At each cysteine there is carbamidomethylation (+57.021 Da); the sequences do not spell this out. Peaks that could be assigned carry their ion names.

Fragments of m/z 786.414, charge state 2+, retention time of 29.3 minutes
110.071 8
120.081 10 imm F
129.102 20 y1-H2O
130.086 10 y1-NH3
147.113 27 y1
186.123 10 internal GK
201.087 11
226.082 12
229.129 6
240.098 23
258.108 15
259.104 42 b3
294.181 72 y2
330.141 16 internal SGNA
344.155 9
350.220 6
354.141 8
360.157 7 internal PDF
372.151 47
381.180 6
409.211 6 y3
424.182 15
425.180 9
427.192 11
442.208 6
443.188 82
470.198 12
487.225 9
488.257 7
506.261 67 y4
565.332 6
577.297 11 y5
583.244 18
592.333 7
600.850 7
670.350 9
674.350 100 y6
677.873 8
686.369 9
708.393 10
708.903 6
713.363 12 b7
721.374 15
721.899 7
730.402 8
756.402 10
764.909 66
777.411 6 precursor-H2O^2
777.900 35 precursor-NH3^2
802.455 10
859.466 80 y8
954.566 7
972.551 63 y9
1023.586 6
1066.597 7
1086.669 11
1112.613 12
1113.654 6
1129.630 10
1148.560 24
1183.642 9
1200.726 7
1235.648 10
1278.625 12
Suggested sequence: [Carbamyl]-ASGNARIGKPAPDFK, high
Molecular formula: C68H110N22O21
Calculated mass: 1570.8216 Da
Share of listed intensity explained: 49%
Bond coverage: 9 of 14
Source protein: Peroxiredoxin-2 (PRDX2, P32119)
Species: Homo sapiens

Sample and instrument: Material from Homo sapiens was analysed. The enzyme used for digestion was trypsin. Precursor fragmentation: HCD.